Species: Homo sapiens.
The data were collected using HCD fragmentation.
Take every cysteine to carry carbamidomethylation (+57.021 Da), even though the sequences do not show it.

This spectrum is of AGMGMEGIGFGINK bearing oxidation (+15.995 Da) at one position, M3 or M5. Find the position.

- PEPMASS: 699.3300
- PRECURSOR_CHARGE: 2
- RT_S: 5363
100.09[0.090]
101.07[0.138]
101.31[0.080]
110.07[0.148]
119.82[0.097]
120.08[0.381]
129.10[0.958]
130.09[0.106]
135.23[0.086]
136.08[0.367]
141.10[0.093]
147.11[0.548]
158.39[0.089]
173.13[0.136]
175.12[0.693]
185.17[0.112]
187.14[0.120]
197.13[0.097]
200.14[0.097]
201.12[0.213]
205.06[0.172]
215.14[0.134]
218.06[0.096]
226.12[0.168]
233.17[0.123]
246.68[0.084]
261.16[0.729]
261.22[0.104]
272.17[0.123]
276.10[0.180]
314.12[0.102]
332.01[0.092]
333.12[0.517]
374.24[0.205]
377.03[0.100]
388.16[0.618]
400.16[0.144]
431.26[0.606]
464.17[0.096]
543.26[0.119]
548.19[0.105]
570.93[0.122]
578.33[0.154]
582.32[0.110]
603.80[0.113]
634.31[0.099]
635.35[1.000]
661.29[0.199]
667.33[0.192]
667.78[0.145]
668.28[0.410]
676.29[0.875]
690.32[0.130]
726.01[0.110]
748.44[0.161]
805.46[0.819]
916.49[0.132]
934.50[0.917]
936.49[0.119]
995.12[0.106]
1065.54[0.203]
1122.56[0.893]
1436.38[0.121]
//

The observation of b4 at 333.12, y10 at 1065.54 and y11 at 1122.56 is consistent with M3 and inconsistent with M5. M3 carries the modification: AGM(+15.99)GMEGIGFGINK.

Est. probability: 0.99
Interpreted peaks:
101.07  a2
120.08  immonium F
129.10  y1-18
130.09  y1-17
147.11  y1
205.06  int(GM(+15.99))
261.16  y2
276.10  b3
333.12  b4
374.24  y3
400.16  b5-64
431.26  y4
464.17  b5
578.33  y5
635.35  y6
667.33  precursor-64^2+
748.44  y7
805.46  y8
916.49  y9-18
934.50  y9
1065.54  y10
1122.56  y11